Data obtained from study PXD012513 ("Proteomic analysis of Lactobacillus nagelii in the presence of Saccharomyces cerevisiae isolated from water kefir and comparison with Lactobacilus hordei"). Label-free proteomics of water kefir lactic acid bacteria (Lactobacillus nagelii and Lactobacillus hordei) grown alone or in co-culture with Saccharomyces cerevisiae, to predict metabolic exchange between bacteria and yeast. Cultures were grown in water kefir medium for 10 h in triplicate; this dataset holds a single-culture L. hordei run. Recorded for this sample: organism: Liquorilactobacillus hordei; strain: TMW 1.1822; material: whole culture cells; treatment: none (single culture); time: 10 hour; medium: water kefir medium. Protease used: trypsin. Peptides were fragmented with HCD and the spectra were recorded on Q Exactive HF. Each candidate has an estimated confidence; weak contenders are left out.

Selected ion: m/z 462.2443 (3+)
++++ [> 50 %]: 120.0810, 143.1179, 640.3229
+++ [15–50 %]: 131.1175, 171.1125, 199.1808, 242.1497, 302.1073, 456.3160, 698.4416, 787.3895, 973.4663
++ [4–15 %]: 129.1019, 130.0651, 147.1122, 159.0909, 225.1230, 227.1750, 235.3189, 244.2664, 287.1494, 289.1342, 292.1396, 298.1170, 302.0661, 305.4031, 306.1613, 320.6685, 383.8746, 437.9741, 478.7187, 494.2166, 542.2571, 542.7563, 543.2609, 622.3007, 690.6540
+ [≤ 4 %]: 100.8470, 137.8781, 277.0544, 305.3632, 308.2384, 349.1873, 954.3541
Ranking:
1. AVIQWFPGHMAK: 99%
Modifications: none
Chemical formula: C66H97N17O14S
Calculated monoisotopic mass: 1383.7122 Da
Precursor mass error: -0.8 ppm
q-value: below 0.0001
Neutral mass: 1383.711 Da
Order not shown by the fragments: A1-V2, I3-Q4, G8-H9, M10-A11
Annotation:
| m/z | ion |
|---|---|
| 120.0810 | imm F |
| 129.1019 | y1-H2O |
| 143.1179 | a2 |
| 147.1122 | y1 |
| 159.0909 | imm W |
| 171.1125 | b2 |
| 242.1497 | internal IQ |
| 292.1396 | internal PGH |
| 320.6685 | y6^2 |
| 349.1873 | y3 |
| 478.7187 | y8-NH3^2 |
| 494.2166 | internal PGHMA |
| 542.7563 | y9-NH3^2 |
| 543.2609 | y5 |
| 640.3229 | y6 |
| 787.3895 | y7 |
| 973.4663 | y8 |